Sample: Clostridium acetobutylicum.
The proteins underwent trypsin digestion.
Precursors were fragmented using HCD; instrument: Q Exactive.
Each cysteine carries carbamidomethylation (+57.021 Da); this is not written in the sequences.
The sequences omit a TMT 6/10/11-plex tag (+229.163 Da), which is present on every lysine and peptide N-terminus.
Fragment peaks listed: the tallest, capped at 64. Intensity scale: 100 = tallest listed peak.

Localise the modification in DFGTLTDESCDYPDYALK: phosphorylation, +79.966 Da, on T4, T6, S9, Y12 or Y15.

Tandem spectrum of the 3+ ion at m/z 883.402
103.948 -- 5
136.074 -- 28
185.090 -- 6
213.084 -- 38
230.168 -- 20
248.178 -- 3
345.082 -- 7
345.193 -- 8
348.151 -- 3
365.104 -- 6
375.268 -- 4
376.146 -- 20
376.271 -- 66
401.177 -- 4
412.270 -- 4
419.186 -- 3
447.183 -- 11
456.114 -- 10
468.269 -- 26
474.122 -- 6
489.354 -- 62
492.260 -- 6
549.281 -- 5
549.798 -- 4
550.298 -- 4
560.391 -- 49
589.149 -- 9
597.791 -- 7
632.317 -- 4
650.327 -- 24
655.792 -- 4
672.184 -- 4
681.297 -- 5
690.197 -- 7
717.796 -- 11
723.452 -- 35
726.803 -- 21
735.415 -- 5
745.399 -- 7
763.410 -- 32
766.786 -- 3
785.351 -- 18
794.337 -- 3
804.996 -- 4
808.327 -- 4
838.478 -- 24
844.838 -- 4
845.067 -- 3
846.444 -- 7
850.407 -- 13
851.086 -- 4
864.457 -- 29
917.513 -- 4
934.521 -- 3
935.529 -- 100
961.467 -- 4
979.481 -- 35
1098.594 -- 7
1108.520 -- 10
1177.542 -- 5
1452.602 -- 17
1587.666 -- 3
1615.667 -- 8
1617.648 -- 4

The modified residue is S9: DFGTLTDES(+79.97)CDYPDYALK. With the modification on S9 there is a fit to b6 at 864.457, b7 at 979.481 and b8 at 1108.520; with it on T6 there is not. With the modification on S9 there is a fit to y7++ at 549.798 and y7 at 1098.594; with it on Y12 there is not. Checked against b5 at 763.410, b6 at 864.457 and b7 at 979.481: S9 fits, no fit for T4.

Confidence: 0.99
Annotation: {"376.271": "y1 +K", "489.354": "y2 +L", "560.391": "y3 +A", "723.452": "y4 +Y", "838.478": "y5 +D", "935.529": "y6 +P", "468.269": "y6++", "1098.594": "y7 +Y", "549.798": "y7++", "345.193": "b1 +D", "492.260": "b2 +F", "549.281": "b3 +G", "650.327": "b4 +T", "763.410": "b5 +L", "864.457": "b6 +T", "979.481": "b7 +D", "1108.520": "b8 +E", "917.513": "y6-H2O", "632.317": "b4-H2O", "745.399": "b5-H2O", "846.444": "b6-H2O", "961.467": "b7-H2O", "1177.542": "b9-H3PO4", "1452.602": "b11-H3PO4", "1615.667": "b12-H3PO4", "735.415": "a5", "185.090": "internal PD-CO", "213.084": "internal PD", "376.146": "internal DYP", "447.183": "internal PDYA", "136.074": "immonium Y", "230.168": "tag ion", "550.298": "y7++ M+1"}